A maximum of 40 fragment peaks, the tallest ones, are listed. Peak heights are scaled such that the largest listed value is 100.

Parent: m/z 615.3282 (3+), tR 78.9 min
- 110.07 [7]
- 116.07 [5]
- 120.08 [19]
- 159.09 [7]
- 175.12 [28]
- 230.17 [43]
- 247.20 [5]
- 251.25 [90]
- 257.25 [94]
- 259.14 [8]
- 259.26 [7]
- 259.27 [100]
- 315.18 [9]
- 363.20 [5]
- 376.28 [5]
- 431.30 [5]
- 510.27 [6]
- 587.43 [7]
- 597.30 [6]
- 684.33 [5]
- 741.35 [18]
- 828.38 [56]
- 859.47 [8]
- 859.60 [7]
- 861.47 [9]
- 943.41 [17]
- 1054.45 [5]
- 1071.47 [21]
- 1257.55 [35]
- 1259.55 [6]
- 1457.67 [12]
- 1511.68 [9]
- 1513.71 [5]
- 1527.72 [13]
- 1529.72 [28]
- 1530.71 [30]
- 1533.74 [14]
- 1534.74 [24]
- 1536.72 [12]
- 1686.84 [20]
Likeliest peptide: [TMT6plex]-K[TMT6plex]WQDSGSSFSTR, 0.99
Calculated mass: 1842.9630 Da | Precursor error: -0.1 ppm | Bonds covered: 10 of 11 | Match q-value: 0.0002 | Protein: Speriolin C-terminal domain-containing protein (MGAL_10B009954, A0A8B6BFZ5)
Labelled peaks: Imm-F = 120.08 | Imm-W = 159.09 | y1 = 175.12 | intact tag = 230.17 | y2-NH3 = 259.14 | y3 = 363.20 | y4 = 510.27 | b1 = 587.43 | y5 = 597.30 | y6 = 684.33 | y7 = 741.35 | y8 = 828.38 | y9 = 943.41 | y10-NH3 = 1054.45 | y10 = 1071.47 | y11 = 1257.55

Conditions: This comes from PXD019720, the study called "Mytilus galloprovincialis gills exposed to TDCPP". The biological material was derived from Mytilus galloprovincialis. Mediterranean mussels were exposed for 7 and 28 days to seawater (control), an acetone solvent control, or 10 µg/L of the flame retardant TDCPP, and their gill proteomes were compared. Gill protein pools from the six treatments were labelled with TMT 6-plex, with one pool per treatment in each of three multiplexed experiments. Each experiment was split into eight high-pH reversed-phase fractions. Sample details: run type: fraction series; material: gills; mixed conditions: control, solvent control (acetone) and TDCPP 10 µg/L at 7 and 28 days; extract: high pH reversed-phase peptide fraction; fraction: fraction 7. Digestion of the proteins employed trypsin. MS instrument: LTQ Orbitrap Elite.